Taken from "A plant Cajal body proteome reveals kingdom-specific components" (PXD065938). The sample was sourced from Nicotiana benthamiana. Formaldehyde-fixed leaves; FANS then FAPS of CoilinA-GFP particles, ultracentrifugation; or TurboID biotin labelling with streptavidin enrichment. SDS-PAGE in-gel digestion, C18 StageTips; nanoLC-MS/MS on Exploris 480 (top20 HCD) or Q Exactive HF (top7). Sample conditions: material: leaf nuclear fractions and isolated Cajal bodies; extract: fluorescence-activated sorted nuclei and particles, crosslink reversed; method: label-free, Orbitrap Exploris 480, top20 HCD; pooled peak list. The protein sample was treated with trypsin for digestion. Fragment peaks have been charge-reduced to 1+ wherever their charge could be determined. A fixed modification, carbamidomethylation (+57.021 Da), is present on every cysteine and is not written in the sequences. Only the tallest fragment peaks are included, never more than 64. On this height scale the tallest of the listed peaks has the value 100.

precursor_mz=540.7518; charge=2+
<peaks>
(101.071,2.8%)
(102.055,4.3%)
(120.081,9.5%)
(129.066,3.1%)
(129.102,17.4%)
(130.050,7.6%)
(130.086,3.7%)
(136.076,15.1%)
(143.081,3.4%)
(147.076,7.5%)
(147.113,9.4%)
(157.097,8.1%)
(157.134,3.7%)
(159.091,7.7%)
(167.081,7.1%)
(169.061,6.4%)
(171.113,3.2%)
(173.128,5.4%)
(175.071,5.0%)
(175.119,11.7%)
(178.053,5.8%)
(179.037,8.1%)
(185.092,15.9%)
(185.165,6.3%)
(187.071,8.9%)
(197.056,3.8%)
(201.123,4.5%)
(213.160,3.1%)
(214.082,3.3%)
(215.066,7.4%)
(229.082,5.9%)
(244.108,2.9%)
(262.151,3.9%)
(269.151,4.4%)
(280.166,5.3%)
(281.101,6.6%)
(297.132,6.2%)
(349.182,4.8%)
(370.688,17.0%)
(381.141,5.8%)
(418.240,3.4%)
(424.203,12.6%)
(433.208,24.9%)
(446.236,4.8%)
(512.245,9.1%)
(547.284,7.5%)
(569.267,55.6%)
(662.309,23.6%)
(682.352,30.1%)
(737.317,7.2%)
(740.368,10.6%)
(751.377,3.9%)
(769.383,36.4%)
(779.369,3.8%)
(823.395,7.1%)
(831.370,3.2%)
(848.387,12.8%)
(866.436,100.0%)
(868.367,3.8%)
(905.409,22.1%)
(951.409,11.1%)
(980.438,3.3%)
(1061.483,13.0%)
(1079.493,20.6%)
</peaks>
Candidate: (+42.01)-GDPSLGYSSR (0.85)
Elemental formula: C45H69N13O18; Calculated monoisotopic mass: 1079.4884 Da; Mass error: +0.6 ppm; Share of listed intensity explained: 41%; Cleavages seen: 6 of 9; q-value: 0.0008
Fragment ions:
m/z 866.436: y_8
m/z 769.383: y_7
m/z 682.352: y_6
m/z 185.092: internal-PS
m/z 136.076: immonium Y
m/z 175.119: y_1
m/z 187.071: a_2
m/z 157.097: internal-PS-CO
m/z 147.076: internal-SS-CO
m/z 215.066: b_2
m/z 167.081: internal-PS-H2O
m/z 381.141: b_4-H2O
m/z 173.128: internal-SL-CO
m/z 175.071: internal-SS
m/z 349.182: y_3
m/z 201.123: internal-SL
m/z 262.151: y_2
m/z 751.377: y_7-H2O
m/z 197.056: b_2-H2O
m/z 171.113: internal-LG